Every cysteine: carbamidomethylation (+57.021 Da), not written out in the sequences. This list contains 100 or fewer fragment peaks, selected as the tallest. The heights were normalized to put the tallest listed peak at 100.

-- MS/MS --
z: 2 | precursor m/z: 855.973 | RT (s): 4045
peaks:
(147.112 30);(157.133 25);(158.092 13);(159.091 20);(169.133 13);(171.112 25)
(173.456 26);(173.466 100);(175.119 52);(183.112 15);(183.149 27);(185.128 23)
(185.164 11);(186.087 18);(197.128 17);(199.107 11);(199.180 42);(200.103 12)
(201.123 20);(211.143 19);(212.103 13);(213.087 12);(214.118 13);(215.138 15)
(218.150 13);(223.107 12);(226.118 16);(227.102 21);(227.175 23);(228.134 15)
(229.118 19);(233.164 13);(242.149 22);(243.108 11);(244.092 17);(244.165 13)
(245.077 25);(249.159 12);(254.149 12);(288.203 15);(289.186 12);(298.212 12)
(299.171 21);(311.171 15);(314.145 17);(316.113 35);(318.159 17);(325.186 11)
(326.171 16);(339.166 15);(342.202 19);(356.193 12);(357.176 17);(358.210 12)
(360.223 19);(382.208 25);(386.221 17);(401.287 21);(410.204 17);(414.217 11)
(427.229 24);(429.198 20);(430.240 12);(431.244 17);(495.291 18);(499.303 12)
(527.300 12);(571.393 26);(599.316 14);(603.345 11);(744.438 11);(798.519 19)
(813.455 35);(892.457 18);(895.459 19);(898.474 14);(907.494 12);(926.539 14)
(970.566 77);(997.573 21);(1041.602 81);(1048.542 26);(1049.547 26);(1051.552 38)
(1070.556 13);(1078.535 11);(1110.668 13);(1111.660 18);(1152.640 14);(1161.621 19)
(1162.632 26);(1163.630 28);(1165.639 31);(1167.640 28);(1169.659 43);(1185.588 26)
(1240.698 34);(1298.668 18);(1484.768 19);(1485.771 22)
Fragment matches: none made
Sequence: no confident match
Precursor neutral mass: 1709.931 Da

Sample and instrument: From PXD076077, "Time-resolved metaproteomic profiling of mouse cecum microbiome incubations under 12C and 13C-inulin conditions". The proteins had been digested by trypsin. Acquired on Orbitrap Fusion with HCD.